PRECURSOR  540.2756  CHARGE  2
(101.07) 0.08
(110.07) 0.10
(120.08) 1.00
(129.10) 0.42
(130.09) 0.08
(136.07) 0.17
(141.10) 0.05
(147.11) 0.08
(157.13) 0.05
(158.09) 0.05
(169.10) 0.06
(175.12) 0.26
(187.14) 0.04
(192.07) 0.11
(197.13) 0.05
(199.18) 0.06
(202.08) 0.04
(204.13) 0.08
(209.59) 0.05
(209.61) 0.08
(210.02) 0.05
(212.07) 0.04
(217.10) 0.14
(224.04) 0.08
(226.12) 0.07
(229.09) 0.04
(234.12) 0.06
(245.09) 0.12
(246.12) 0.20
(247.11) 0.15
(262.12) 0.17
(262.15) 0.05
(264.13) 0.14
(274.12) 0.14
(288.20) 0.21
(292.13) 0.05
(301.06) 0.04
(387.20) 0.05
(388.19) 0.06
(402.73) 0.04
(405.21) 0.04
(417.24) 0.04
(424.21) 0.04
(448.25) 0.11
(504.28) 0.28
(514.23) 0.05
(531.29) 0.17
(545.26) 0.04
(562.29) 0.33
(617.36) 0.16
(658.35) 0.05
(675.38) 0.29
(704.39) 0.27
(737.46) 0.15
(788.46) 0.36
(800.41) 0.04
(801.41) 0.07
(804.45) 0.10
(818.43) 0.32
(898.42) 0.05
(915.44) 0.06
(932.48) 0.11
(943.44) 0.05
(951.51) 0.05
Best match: FNNSLSELR, very high
Elemental formula: C46H74N14O16; Calculated monoisotopic mass: 1078.5407 Da; Intensity explained: 40%; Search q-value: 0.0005; Measured neutral mass: 1078.537 Da; Order taken from the database: none
Fragment ions:
  120.08 immonium F
  158.09 y1-NH3
  175.12 y1
  234.12 a2
  245.09 b2-NH3
  262.12 b2
  288.20 y2
  417.24 y3
  504.28 y4
  617.36 y5
  704.39 y6
  801.41 y7-NH3
  818.43 y7
  915.44 y8-NH3
  932.48 y8
Likely interfering peptide: QYLLNSVSR (2+), giving y2 262.15, b2 292.13, b3 405.21, y4 448.25, y5 562.29, y6 675.38, y7 788.46

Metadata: Digest: trypsin. The mass spectrometer used for acquisition was Q Exactive HF.